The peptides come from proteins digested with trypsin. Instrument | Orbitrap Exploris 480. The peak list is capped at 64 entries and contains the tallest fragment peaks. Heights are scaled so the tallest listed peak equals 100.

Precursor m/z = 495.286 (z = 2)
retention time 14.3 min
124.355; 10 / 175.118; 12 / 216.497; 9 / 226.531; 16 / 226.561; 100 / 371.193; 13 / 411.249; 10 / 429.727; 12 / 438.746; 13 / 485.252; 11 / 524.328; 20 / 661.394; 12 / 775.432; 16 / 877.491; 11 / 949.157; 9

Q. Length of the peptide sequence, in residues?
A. It has 8 residues.

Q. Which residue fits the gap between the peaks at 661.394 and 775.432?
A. Observed difference: 114.038. Matching residue: asparagine (N). Residue mass: 114.043.

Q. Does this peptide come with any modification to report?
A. No.

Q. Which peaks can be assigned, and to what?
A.
175.118  y(1)
411.249  y(3)
524.328  y(4)
661.394  y(5)
775.432  y(6)
438.746  y(7)^2

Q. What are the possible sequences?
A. ITNHIHVR
Assignment confidence: 0.99

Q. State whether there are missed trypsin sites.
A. Count: 0.

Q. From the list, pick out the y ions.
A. y1, y3, y4, y5, y6 and y7.